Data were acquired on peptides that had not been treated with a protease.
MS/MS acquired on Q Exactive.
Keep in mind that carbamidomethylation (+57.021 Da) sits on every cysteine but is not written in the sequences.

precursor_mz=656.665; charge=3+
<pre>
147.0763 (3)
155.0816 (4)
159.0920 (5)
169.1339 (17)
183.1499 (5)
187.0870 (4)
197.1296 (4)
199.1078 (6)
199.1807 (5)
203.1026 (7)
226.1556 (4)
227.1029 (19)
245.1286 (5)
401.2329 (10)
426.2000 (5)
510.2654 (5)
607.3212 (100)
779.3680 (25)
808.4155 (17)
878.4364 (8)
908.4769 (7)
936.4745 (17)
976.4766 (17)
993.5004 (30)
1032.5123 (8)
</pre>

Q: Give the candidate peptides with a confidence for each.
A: IMRPFYQGPVGDPATYR (very strong, 99%)

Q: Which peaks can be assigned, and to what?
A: GP internal at 155.0816, PV-CO internal at 169.1339, PV internal at 197.1296, b2 at 245.1286, b3 at 401.2329, y4 at 510.2654, y5 at 607.3212, y7 at 779.3680, b6 at 808.4155, y8 at 878.4364, a7 at 908.4769, b7 at 936.4745, b8-NH3 at 976.4766, b8 at 993.5004, y10 at 1032.5123

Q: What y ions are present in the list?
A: y4, y5, y7, y8 and y10.

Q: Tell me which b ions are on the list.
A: b2, b3, b6, b7 and b8.

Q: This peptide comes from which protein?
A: Matrix metalloproteinase-25 (Mmp25, Q3U435, Mus musculus), residues 304 to 320.